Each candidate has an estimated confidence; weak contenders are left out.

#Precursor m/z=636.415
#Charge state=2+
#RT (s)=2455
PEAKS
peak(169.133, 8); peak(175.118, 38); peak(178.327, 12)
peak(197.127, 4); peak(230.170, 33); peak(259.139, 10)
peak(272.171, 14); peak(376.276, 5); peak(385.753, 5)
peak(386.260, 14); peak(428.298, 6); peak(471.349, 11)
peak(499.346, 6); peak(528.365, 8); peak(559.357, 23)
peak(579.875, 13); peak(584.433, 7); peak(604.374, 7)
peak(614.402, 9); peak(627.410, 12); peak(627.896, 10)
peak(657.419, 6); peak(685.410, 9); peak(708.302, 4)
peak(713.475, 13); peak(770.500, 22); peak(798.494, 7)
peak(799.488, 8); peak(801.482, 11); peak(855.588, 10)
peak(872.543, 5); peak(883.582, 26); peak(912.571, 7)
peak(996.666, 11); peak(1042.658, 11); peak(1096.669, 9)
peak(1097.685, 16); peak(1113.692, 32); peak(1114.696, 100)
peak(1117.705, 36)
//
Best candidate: IK(+229.16)LEGIITR - near certain
Formula: C55[13C]4H107N14[15N]O15; Monoisotopic mass: 1270.8176 Da; Explained intensity: 41%; Backbone bonds with an ion: 8 of 8; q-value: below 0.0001; Observed mass: 1270.815 Da; Order not shown by the fragments: none
Explained peaks: 175.118 -> y1, 559.357 -> y5, 801.482 -> y7, 579.875 -> y8(2+), 471.349 -> b2, 584.433 -> b3, 713.475 -> b4, 770.500 -> b5, 385.753 -> b5(2+), 883.582 -> b6, 996.666 -> b7, 259.139 -> y2-17, 855.588 -> a6, 627.410 -> precursor-18(2+), 230.170 -> tag ion

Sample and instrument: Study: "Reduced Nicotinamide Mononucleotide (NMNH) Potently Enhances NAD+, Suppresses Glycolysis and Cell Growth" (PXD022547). In terms of species, the sample is from Homo sapiens. The protease here was trypsin. Tandem mass spectra were obtained on Orbitrap Fusion Lumos by means of HCD fragmentation.